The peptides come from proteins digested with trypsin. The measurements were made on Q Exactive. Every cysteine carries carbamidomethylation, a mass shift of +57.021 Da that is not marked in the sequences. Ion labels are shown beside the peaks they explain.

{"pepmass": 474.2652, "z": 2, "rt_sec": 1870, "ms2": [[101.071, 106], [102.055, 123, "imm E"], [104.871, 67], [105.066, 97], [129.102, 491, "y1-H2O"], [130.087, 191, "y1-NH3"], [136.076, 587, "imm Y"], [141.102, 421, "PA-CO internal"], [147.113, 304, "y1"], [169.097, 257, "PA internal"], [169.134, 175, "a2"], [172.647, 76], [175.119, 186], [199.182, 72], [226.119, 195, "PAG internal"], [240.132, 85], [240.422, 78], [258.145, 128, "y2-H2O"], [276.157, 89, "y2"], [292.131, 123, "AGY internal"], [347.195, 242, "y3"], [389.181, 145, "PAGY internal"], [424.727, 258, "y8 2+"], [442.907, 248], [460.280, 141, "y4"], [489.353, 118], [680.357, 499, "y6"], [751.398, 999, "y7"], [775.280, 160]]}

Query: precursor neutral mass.
The m/z less the proton mass (1.00728), all multiplied by 2, is 946.516 Da.

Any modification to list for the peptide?
No, nothing to report.

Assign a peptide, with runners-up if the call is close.
VPAGYLAEK [0.99]